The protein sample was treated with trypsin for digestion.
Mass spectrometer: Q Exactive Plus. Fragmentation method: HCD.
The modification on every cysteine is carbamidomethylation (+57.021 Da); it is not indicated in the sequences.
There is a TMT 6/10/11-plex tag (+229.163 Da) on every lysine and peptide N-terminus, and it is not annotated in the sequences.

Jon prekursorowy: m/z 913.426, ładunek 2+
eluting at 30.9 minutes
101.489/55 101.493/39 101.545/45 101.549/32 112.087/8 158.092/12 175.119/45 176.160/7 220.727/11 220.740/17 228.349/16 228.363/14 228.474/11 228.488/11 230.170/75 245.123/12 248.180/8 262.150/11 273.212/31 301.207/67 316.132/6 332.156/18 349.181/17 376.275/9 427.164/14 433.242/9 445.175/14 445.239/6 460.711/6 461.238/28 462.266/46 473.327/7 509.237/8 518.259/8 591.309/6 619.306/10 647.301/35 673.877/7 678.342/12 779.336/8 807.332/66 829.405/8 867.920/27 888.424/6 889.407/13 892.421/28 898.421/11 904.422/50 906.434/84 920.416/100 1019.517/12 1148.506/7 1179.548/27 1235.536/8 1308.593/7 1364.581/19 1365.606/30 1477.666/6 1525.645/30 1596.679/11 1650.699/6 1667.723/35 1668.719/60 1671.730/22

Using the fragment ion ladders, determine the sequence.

The neutral mass of the precursor (m/z 913.426, 2+) is 1824.837 Da.

y series, C-terminal end first, starting from the mass of water plus a proton (19.018):
y1 175.119: +156.101 = R
y2 262.150: +87.031 = S
y3 349.181: +87.031 = S
y4 462.266: +113.085 = L/I
y5 591.309: +129.043 = E
y6 678.342: +87.033 = S
y8 906.434: +228.092 = a gap that may be D + L/I, or E + V, or M + P, or N + N (this step gives no order)
y9 1019.517: +113.083 = L/I
y10 1179.548: +160.031 = C(+57.02)
y11 1308.593: +129.045 = E
y12 1365.606: +57.013 = G
y13 1525.645: +160.039 = C(+57.02)
Step from the final y ion to the whole peptide (MH+): 300.20 = A with the terminal +229.16

b ladder, starting at 1.007 for a proton, read from the N-terminus:
b1 301.207: +300.200 = A with the terminal +229.16
b2 461.238: +160.031 = C(+57.02)
b3 518.259: +57.021 = G
b4 647.301: +129.042 = E
b5 807.332: +160.031 = C(+57.02)
b6 920.416: +113.084 = L/I
b8 1148.506: +228.090 = a gap that may be M + P, or N + N (this step gives no order)
b9 1235.536: +87.030 = S
b10 1364.581: +129.045 = E
b11 1477.666: +113.085 = L/I
The whole peptide (MH+ - H2O) lies 330.17 above the last b ion, matching residues left unassigned

These steps get as far as ACGECL[228.090]SELSSR, leaving the gaps open. Any L could be I.

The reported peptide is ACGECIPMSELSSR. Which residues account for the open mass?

- PM: calculated 228.093, observed 228.090
Total: 1824.837 Da calculated, 1824.837 Da from the precursor.

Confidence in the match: 0.99
Assignments: 175.119 = y1, 262.150 = y2, 349.181 = y3, 462.266 = y4, 591.309 = y5, 678.342 = y6, 906.434 = y8, 1019.517 = y9, 1179.548 = y10, 1308.593 = y11, 1365.606 = y12, 1525.645 = y13, 301.207 = b1, 461.238 = b2, 518.259 = b3, 647.301 = b4, 807.332 = b5, 920.416 = b6, 1148.506 = b8, 1235.536 = b9, 1364.581 = b10, 1477.666 = b11, 158.092 = y1-NH3, 245.123 = y2-NH3, 332.156 = y3-NH3, 445.239 = y4-NH3, 888.424 = y8-H2O, 889.407 = y8-NH3, 273.212 = a1, 433.242 = a2, 619.306 = a4, 779.336 = a5, 892.421 = a6, 904.422 = precursor-H2O^2, 316.132 = int PMS, 445.175 = int PMSE, 112.087 = imm(R-NH3), 230.170 = intact tag